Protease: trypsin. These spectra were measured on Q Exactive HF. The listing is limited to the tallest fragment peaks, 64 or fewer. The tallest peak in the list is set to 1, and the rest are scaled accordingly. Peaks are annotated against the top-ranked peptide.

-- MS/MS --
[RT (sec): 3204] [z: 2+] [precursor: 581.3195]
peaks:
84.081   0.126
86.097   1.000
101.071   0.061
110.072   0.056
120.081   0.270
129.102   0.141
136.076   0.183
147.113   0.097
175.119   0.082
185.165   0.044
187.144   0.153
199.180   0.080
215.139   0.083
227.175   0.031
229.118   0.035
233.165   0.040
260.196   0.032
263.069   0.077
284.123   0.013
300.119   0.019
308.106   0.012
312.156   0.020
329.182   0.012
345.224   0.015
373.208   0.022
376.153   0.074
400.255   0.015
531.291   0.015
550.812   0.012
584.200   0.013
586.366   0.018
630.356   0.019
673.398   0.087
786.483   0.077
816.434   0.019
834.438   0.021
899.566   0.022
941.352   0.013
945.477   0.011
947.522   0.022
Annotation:
immonium L/I 86.10
immonium Q 101.07
y1 175.12
int LL-CO 199.18
int LL 227.18
int DL 229.12
b2 263.07
b3-CH4SO 312.16
int LSQ 329.18
y3 345.22
b3 376.15
y5 586.37
y6 673.40
y7 786.48
y8 899.57
Assignment: M(ox)DLLSQIVAR [0.99]
Formula: C49H88N14O16S | Error: +1.8 ppm | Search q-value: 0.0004 | Observed mass: 1160.624 Da | Order not fixed by the main ion series: M1-D2, Q6-I7, V8-A9